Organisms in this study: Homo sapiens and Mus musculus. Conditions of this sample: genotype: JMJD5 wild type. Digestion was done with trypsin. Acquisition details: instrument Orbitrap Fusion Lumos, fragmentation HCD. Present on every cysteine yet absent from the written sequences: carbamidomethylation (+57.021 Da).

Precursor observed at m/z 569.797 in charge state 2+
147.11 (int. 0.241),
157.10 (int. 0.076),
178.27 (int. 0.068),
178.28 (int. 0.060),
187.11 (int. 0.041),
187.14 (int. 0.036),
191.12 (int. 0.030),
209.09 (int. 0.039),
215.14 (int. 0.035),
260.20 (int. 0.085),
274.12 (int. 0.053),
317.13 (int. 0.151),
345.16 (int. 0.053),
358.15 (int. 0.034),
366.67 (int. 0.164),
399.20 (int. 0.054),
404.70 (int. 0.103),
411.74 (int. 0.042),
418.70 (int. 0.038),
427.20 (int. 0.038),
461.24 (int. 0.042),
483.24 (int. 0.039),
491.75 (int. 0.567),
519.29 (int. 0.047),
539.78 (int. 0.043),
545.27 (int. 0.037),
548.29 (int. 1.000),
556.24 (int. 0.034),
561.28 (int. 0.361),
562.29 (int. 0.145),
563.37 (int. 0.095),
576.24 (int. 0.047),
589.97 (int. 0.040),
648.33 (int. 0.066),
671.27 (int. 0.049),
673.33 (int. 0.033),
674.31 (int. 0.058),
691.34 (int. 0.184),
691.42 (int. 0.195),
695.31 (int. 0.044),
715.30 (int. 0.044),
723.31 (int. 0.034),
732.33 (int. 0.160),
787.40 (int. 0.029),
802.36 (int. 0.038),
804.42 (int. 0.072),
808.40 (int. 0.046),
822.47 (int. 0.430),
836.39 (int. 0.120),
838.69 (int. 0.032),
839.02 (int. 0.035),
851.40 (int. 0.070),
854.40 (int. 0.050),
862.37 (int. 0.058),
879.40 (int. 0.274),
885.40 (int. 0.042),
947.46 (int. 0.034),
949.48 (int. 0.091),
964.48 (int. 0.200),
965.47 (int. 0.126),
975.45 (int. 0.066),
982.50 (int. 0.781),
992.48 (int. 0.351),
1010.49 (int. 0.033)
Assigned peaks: y1 147.11, b1 157.10, y2 260.20, b2 317.13, b5-NH3++ 358.15, b5++ 366.67, y6++ 411.74, y7-NH3++ 483.24, y7++ 491.75, precursor-NH3++ 561.28, y4 563.37, int(CMQR) 576.24, y5 691.42, b5-NH3 715.30, b5 732.33, y6 822.47, a6 851.40, b6-NH3 862.37, b6 879.40, a7 964.48, y7-NH3 965.47, b7-NH3 975.45, y7 982.50, b7 992.48
Candidate: [+43.0058]-ICMQRFIK (prob. 0.90)
Intensity explained: 60%; Precursor neutral mass: 1137.579 Da; Order not fixed by the main ion series: none